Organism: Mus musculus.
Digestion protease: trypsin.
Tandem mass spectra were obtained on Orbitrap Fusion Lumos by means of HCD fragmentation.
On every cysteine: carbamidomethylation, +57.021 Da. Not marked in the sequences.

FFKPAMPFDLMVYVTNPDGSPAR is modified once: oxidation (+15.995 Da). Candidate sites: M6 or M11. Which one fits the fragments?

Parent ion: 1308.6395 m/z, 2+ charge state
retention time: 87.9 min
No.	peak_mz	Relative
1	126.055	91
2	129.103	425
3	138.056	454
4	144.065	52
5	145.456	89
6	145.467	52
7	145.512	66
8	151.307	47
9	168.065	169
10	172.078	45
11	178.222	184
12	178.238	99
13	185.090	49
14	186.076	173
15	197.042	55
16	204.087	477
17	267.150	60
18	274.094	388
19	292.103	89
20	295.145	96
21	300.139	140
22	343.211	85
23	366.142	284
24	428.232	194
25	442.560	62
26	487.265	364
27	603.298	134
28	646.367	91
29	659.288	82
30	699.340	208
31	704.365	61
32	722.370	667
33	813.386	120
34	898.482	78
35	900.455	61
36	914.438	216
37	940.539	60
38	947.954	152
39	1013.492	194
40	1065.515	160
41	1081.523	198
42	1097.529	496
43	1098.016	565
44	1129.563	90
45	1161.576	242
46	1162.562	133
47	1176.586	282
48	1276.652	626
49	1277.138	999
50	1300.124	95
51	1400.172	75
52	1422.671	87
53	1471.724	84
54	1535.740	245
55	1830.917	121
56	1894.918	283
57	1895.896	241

M11 is the site: FFKPAMPFDLM(ox)VYVTNPDGSPAR. The ion evidence from b6 at 722.370, y14 at 1535.740 and y17 at 1894.918 matches a modified M11 and not a modification on M6.

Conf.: almost certain
Interpreted peaks:
y3: 343.211
y5: 487.265
y7: 699.340
y8: 813.386
y9: 914.438
y10: 1013.492
y11: 1176.586
y13: 1422.671
y14: 1535.740
y17: 1894.918
y17^2: 947.954
y20^2: 1097.529
y21^2: 1161.576
b2: 295.145
b6: 722.370
b9: 1081.523
b18^2: 1065.515
y17-CH4SO: 1830.917
b6-H2O: 704.365
a2: 267.150
precursor-NH3^2: 1300.124
PAM internal: 300.139
KPAM internal: 428.232
PAMPFD internal: 659.288